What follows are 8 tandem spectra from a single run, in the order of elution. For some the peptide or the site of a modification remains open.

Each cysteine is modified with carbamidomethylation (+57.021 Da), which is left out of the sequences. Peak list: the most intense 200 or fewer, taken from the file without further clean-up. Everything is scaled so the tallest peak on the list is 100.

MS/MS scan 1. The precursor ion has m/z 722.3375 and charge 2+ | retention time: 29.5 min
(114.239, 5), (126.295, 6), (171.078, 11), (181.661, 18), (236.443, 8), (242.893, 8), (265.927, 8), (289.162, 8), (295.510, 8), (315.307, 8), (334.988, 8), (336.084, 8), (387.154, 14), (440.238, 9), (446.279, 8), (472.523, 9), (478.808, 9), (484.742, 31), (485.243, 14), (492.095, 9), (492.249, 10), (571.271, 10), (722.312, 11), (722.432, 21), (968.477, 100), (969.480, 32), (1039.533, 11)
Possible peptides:
  STDTAPAQTMHAGR (confidence 60%)
Peak assignments: 171.08 b2-H2O, 387.15 b4-H2O, 440.24 y4, 484.74 y9++, 485.24 y9++ M+1, 571.27 y5, 968.48 y9, 969.48 y9 M+1

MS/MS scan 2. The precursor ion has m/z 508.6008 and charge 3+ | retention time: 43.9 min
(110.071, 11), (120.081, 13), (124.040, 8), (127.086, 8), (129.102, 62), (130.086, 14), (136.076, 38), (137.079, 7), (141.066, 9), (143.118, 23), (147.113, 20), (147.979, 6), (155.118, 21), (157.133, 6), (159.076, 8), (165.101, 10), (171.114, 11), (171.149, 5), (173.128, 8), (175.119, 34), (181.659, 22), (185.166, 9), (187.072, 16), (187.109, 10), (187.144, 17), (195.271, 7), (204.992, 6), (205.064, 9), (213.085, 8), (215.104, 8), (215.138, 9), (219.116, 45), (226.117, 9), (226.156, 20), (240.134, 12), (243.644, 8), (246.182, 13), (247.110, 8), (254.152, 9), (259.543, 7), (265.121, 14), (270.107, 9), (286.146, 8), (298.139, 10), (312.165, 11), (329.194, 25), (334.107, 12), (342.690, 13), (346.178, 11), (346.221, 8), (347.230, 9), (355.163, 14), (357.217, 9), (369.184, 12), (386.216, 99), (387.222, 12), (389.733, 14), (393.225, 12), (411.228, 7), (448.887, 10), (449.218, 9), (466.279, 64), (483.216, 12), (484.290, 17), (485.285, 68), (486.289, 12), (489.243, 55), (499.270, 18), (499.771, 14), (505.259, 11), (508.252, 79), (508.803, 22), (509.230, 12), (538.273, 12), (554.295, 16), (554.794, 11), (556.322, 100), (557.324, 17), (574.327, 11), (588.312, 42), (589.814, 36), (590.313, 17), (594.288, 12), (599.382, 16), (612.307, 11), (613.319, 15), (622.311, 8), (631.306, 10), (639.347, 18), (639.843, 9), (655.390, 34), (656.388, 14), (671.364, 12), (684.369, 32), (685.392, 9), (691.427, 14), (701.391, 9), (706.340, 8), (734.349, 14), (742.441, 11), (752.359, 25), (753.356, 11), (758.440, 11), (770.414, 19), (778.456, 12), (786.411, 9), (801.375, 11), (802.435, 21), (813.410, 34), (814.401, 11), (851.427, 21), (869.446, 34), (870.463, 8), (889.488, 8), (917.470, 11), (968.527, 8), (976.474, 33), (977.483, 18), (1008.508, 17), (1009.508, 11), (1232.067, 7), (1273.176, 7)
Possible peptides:
  M[+15.9949]VVAVDDSPKPPPR (confidence 99%)
Peak assignments: 175.12 y1, 219.12 a2, 247.11 b2, 346.18 b3, 346.22 y6++, 389.73 y7++, 466.28 y4, 554.30 y10++, 554.79 y10++ M+1, 589.81 y11++, 590.31 y11++ M+1, 631.31 b6, 639.35 y12++, 639.84 y12++ M+1, 691.43 y6, 778.46 y7, 1008.51 y9, 1009.51 y9 M+1

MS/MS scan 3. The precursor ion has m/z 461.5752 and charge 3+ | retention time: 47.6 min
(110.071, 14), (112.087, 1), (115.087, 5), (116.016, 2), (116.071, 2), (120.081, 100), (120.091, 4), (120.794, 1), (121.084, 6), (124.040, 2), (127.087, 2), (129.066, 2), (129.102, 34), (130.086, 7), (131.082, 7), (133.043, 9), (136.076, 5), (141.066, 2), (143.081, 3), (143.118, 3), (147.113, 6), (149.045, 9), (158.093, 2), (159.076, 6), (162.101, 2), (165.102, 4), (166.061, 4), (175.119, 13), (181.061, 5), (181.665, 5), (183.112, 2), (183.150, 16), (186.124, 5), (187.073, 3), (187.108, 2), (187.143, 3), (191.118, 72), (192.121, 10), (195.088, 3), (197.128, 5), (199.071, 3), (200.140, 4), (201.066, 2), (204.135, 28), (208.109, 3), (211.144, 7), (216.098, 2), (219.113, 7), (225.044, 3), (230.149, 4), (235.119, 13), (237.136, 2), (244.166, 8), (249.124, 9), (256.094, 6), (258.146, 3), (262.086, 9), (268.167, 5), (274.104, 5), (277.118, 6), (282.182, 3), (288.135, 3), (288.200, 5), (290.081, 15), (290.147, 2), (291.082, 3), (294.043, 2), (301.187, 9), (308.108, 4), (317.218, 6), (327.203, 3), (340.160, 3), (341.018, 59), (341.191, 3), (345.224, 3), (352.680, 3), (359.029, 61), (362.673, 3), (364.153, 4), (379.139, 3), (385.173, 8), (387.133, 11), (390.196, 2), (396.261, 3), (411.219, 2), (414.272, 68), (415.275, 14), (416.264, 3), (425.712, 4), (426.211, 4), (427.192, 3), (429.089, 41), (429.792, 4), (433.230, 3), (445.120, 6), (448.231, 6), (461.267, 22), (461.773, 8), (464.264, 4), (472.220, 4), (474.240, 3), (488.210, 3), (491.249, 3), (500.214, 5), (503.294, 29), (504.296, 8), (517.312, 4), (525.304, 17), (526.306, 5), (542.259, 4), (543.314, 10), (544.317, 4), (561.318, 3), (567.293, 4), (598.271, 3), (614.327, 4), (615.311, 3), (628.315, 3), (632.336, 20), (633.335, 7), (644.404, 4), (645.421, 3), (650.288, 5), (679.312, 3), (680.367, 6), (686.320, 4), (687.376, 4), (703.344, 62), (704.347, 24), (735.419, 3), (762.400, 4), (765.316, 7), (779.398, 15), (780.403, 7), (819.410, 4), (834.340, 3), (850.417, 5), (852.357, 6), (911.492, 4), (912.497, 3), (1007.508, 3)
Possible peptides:
  NM[+15.9949]PILAVHTGEGK (confidence 90%)
Peak assignments: 110.07 imm H, 129.10 y1-H2O, 130.09 y1-NH3, 147.11 y1, 186.12 y2-H2O, 187.11 y2-NH3, 204.14 y2, 262.09 b2, 390.20 y4, 472.22 b4, 491.25 y5, 561.32 y11++, 567.29 b5-H2O, 628.32 y6, 911.49 y9, 912.50 y9 M+1
Looks chimeric with: AFCEPIGK, 2+, precursor 461.23. Ions: 219.11 b2, 317.22 y3, 414.27 y4, 543.31 y5, 703.34 y6, 850.42 y7

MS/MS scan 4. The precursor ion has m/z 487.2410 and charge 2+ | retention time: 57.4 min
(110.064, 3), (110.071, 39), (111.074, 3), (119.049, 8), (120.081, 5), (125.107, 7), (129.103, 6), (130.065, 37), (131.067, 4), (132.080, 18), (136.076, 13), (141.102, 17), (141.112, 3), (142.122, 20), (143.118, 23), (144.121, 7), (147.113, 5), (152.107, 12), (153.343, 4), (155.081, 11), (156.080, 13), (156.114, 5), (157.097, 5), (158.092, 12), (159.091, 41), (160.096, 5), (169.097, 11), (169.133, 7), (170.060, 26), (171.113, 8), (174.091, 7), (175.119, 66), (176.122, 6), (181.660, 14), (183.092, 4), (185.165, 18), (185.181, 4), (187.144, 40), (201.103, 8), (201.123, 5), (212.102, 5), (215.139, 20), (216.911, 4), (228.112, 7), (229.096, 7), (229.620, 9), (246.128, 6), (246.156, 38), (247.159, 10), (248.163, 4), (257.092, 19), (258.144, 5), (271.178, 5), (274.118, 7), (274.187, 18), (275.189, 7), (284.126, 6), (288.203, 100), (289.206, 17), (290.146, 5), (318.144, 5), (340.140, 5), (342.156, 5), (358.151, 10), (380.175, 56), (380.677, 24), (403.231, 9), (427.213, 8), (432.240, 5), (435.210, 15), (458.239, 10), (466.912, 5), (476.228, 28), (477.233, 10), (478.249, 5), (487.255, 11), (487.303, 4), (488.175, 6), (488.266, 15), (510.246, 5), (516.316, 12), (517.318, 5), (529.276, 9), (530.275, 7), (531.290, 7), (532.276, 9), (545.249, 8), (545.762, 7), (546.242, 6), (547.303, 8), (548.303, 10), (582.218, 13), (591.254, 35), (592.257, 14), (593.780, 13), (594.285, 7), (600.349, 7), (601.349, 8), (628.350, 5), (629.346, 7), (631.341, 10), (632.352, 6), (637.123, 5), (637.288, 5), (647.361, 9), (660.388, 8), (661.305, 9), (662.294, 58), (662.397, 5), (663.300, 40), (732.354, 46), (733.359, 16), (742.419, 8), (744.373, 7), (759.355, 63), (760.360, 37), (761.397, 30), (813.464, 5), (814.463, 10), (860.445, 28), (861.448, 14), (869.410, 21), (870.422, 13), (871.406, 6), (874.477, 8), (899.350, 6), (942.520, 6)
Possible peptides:
  LTPADWDR (confidence 99%)
Peak assignments: 158.09 y1-NH3, 159.09 imm W, 160.10 imm W M+1, 175.12 y1, 176.12 y1 M+1, 187.14 a2, 215.14 b2, 284.13 internal PAD, 290.15 y2, 380.18 y6++, 380.68 y6++ M+1, 476.23 y3, 477.23 y3 M+1, 488.18 internal ADWD, 591.25 y4, 592.26 y4 M+1, 662.29 y5, 663.30 y5 M+1, 759.36 y6, 760.36 y6 M+1
Looks chimeric with: WSPGYHAEEDLR, 3+, precursor 487.23. Ions: 274.12 b2, 288.20 y2, 403.23 y3, 532.28 y4, 732.35 y6, 869.41 y7

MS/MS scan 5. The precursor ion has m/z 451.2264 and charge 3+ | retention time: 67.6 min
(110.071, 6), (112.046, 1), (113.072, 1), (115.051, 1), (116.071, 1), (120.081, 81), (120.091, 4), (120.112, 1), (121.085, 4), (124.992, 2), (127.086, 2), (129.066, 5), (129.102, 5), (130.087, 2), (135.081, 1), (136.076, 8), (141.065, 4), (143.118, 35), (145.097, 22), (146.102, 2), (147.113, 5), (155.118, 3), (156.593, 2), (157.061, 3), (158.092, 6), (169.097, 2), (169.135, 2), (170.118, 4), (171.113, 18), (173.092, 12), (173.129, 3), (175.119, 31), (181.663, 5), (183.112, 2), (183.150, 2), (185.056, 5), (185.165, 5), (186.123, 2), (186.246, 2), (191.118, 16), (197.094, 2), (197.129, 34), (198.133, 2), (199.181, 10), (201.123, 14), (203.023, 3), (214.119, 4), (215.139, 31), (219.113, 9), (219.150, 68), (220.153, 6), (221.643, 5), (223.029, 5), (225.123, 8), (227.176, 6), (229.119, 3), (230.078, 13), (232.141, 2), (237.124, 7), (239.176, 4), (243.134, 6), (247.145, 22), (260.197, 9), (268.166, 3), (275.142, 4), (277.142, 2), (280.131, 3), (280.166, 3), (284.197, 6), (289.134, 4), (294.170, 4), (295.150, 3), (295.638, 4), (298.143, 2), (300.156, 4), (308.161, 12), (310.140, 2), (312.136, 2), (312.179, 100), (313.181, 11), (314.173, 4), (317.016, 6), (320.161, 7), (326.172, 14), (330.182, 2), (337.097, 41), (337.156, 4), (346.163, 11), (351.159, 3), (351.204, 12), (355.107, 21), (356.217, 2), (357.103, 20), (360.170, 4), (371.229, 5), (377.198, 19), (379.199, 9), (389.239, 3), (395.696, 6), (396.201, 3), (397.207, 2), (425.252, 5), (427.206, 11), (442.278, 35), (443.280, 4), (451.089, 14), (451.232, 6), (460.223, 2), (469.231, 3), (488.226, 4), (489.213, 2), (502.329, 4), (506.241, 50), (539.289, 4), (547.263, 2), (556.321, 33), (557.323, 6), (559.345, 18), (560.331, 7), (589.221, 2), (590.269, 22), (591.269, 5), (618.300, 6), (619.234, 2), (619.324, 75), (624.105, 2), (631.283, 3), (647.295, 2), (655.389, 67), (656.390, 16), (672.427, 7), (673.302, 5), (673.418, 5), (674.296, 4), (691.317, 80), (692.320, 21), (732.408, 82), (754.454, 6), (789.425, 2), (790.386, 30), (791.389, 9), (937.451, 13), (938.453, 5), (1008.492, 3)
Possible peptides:
  ELTAFVTYDHR (confidence 99%)
Peak assignments: 110.07 imm H, 120.08 imm F, 121.09 imm F M+1, 136.08 imm Y, 156.59 y2++, 158.09 y1-NH3, 175.12 y1, 215.14 a2, 225.12 b2-H2O, 243.13 b2, 294.17 y2-H2O, 295.15 y2-NH3, 295.64 y4++, 312.18 y2, 313.18 y2 M+1, 320.16 internal TAF, 326.17 b3-H2O, 337.16 y5-H2O++, 346.16 y5++, 395.70 y6++, 396.20 y6++ M+1, 427.21 y3, 460.22 y7-H2O++, 469.23 y7++, 590.27 y4, 591.27 y4 M+1, 673.30 y5-H2O, 674.30 y5-NH3, 691.32 y5, 692.32 y5 M+1, 790.39 y6, 791.39 y6 M+1, 937.45 y7, 938.45 y7 M+1, 1008.49 y8
Looks chimeric with: FVVNPIGR, 2+, precursor 451.27. Ions: 232.14 y2, 247.15 b2, 442.28 y4, 556.32 y5, 655.39 y6, 754.45 y7

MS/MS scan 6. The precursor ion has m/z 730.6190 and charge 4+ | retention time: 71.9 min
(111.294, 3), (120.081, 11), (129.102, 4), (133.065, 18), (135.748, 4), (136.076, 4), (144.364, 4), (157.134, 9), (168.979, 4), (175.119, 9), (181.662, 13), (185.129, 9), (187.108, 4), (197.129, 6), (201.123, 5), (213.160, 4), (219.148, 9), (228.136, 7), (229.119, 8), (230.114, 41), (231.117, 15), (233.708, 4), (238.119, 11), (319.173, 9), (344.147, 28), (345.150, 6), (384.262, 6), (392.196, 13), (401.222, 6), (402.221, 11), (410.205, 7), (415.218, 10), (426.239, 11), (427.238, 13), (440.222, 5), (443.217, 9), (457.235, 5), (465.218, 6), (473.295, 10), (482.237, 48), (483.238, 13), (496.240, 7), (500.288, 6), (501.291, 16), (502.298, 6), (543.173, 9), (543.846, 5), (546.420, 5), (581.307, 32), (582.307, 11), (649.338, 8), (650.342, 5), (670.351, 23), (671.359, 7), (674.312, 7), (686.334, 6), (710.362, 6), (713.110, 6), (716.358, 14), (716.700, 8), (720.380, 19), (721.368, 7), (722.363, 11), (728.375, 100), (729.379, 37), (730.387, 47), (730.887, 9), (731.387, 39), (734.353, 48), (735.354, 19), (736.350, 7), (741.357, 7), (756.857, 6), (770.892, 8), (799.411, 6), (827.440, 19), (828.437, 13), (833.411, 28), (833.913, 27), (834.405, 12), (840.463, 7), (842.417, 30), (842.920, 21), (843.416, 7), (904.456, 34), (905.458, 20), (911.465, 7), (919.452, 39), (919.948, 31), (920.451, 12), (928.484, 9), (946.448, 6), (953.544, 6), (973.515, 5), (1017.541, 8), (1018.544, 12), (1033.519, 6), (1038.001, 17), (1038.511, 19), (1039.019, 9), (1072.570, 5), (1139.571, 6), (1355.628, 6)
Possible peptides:
  ALAAGQHAPGVVSHQDGSPGPGTVFVYSGR (confidence 99%)
Peak assignments: 120.08 imm F, 136.08 imm Y, 157.13 a2, 175.12 y1, 185.13 b2, 187.11 internal VS, 201.12 internal TV, 319.17 y3, 410.21 internal FVY, 482.24 y4, 483.24 y4 M+1, 581.31 y5, 582.31 y5 M+1, 649.34 b7, 650.34 b7 M+1, 710.36 y6-H2O, 720.38 b8, 728.38 y6, 729.38 y6 M+1, 799.41 b9-H2O, 827.44 y7, 828.44 y7 M+1, 833.41 b18-H2O++, 833.91 b18-H2O++ M+1, 842.42 b18++, 842.92 b18++ M+1, 843.42 b18++ M+2, 911.47 y8-NH3, 919.45 b20++, 919.95 b20++ M+1, 920.45 b20++ M+2, 928.48 y8, 973.52 b11, 1038.00 b23-H2O++, 1038.51 b23-H2O++ M+1, 1039.02 b23-H2O++ M+2, 1139.57 y11

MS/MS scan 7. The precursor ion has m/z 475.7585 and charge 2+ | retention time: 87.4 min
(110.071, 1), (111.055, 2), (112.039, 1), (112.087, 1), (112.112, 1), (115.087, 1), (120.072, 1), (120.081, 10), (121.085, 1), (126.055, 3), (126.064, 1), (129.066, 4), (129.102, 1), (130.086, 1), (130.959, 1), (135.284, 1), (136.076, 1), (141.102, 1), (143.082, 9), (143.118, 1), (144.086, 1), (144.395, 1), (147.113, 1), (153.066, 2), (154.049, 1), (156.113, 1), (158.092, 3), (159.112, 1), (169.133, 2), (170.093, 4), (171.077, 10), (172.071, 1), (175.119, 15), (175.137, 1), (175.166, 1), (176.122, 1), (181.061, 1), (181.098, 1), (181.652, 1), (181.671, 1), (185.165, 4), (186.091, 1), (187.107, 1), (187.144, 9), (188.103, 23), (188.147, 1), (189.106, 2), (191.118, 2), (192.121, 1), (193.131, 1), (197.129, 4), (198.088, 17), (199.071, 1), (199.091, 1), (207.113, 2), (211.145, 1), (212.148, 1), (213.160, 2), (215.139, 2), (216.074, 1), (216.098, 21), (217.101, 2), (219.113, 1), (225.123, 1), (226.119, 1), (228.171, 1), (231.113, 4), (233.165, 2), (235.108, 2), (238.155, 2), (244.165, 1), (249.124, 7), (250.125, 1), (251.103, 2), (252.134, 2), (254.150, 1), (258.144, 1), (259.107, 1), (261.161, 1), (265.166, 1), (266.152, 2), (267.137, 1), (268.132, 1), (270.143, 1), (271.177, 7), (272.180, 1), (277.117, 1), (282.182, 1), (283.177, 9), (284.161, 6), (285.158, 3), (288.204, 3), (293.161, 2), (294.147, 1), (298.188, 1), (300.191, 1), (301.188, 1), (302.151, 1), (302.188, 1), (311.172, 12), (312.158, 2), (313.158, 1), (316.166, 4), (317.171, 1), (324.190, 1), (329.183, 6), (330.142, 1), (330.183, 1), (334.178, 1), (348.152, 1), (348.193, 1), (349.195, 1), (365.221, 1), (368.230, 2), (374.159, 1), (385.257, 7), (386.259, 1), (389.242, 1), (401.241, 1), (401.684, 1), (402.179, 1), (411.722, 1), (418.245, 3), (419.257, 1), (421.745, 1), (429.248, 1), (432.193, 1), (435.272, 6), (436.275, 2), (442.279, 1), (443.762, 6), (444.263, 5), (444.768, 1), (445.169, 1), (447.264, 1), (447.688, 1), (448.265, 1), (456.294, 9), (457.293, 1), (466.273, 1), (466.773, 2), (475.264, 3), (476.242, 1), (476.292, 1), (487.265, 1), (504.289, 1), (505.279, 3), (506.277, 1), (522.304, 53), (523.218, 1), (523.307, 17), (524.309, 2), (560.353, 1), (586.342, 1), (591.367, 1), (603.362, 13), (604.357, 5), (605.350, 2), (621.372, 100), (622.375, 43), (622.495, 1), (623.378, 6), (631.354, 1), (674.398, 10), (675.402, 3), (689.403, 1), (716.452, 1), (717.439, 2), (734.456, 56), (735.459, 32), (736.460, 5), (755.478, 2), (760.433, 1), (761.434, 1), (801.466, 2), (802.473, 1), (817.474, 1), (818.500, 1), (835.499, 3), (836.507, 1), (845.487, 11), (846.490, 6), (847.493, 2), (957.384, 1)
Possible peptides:
  EFAFAPLR (confidence 99%)
Peak assignments: 112.09 imm R-NH3, 120.08 imm F, 121.09 imm F M+1, 158.09 y1-NH3, 175.12 y1, 176.12 y1 M+1, 249.12 a2, 250.13 a2 M+1, 259.11 b2-H2O, 271.18 y2-NH3, 272.18 y2-NH3 M+1, 277.12 b2, 288.20 y2, 302.19 y5++, 330.14 b3-H2O, 348.15 b3, 368.23 y3-NH3, 385.26 y3, 386.26 y3 M+1, 456.29 y4, 457.29 y4 M+1, 603.36 y5, 674.40 y6, 675.40 y6 M+1
Looks chimeric with: NTIVSFLR, 2+, precursor 475.28. Ions: 216.10 b2, 329.18 b3, 435.27 y3, 522.30 y4, 621.37 y5, 734.46 y6, 835.50 y7

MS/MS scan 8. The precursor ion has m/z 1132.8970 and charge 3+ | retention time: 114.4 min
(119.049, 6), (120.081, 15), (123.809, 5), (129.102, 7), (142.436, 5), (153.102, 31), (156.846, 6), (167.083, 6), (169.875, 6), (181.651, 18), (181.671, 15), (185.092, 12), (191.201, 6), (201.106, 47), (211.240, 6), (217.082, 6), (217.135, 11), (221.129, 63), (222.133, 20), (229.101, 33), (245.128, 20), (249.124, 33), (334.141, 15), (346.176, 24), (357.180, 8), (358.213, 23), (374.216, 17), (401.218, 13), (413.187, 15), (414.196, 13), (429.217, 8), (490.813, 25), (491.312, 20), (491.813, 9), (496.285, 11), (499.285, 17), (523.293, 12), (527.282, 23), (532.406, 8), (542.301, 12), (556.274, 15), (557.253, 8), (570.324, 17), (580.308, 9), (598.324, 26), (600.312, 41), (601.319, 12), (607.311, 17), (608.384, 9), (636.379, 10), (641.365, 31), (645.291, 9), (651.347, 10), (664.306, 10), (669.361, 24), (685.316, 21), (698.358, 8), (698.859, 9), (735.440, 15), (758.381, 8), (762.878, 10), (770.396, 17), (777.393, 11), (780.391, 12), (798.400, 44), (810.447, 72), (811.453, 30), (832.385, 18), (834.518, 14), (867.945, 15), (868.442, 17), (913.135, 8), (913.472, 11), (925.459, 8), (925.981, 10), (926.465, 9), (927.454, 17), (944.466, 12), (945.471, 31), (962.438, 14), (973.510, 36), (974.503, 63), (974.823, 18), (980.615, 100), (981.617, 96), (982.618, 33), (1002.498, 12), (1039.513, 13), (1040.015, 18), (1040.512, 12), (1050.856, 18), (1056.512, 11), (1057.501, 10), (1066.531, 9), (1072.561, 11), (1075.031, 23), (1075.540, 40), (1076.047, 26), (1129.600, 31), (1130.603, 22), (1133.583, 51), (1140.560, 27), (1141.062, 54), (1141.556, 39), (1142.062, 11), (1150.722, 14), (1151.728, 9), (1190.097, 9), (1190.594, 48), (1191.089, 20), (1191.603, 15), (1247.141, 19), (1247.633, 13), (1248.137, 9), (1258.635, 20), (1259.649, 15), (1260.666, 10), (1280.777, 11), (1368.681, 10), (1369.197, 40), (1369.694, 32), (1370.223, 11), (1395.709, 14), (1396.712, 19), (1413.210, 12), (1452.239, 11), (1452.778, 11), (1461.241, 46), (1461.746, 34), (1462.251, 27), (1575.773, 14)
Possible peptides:
  TFPMPSPFLVMATQNPIEHEGVYPLPEAQR (confidence 99%)
Peak assignments: 120.08 imm F, 221.13 a2, 222.13 a2 M+1, 249.12 b2, 346.18 b3, 358.21 internal PFL, 374.22 y3, 413.19 internal PMPS, 429.22 internal PSPF, 542.30 internal PSPFL, 600.31 y5, 601.32 y5 M+1, 641.37 internal PSPFLV, 698.36 y12++, 698.86 y12++ M+1, 762.88 y13++, 810.45 y7, 811.45 y7 M+1, 867.95 y15++, 868.44 y15++ M+1, 973.51 y8, 1039.51 y18++, 1040.02 y18++ M+1, 1040.51 y18++ M+2, 1066.53 y19-NH3++, 1075.03 y19++, 1075.54 y19++ M+1, 1076.05 y19++ M+2, 1129.60 y10, 1130.60 y10 M+1, 1140.56 y20++, 1141.06 y20++ M+1, 1141.56 y20++ M+2, 1142.06 y20++ M+3, 1190.10 y21++, 1258.64 y11, 1259.65 y11 M+1, 1368.68 y24++, 1395.71 y12, 1396.71 y12 M+1, 1452.24 y26-NH3++

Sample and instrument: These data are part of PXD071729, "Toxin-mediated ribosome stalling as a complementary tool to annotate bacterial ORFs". Sample from Mycobacterium tuberculosis H37Rv. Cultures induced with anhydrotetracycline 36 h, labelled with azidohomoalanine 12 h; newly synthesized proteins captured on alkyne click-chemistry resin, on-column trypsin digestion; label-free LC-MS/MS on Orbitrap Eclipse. Proteins were subjected to digestion with trypsin. Data acquired on Orbitrap Eclipse.